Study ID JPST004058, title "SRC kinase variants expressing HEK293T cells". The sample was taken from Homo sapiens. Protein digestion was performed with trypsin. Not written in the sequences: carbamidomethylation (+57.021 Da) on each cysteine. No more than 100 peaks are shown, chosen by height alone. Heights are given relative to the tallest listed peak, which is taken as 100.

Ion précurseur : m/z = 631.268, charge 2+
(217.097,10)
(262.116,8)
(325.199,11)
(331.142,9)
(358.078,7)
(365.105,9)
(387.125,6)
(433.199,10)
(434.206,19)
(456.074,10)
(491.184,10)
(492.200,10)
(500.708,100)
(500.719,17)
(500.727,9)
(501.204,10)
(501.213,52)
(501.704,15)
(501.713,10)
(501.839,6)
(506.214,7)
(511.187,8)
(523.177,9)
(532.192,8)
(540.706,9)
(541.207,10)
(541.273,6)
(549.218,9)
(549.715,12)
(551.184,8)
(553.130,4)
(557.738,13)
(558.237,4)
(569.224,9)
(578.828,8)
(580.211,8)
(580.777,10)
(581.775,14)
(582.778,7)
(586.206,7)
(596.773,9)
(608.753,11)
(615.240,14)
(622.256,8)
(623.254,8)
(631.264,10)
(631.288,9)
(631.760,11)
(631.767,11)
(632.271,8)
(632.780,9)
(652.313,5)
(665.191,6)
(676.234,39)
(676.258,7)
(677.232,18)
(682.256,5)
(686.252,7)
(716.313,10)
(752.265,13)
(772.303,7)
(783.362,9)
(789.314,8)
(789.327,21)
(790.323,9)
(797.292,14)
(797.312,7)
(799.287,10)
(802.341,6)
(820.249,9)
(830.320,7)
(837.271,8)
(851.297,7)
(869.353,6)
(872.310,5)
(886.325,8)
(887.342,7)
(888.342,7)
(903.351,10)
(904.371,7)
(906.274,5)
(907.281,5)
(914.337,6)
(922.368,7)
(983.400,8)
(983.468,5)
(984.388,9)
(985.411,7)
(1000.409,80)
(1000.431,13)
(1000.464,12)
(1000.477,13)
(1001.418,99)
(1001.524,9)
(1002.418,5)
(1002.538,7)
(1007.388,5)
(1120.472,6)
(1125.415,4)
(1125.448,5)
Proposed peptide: FNPNLY[+79.9663]NDGK - 99%
Modifications: phosphorylation on Y6 | Elemental formula: C53H77N14O20P | Calculated monoisotopic mass: 1260.5176 Da | Share of listed intensity explained: 33% | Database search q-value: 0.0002 | Source protein: Dual E2 ubiquitin-conjugating enzyme/E3 ubiquitin-protein ligase BIRC6 (BIRC6, Q9NR09) | Location: 4655-4664 | Measured neutral mass: 1260.521 Da | Residues the ladder does not order: N7-K10
Explained peaks: 433.199 (y4) | 676.234 (y5) | 789.314 (y6) | 903.351 (y7) | 1000.409 (y8) | 500.708 (y8^2) | 557.738 (y9^2) | 262.116 (b2) | 772.303 (y6-NH3) | 886.325 (y7-NH3) | 983.400 (y8-NH3) | 492.200 (y8-NH3^2) | 549.218 (y9-NH3^2) | 622.256 (precursor-H2O^2) | 631.264 (precursor^2) | 682.256 (int PNLY[+79.9663]N) | 549.715 (y9-NH3^2 M+1) | 558.237 (y9^2 M+1) | 631.760 (precursor^2 M+1) | 631.767 (precursor^2 M+1) | 632.271 (precursor^2 M+2) | 677.232 (y5 M+1)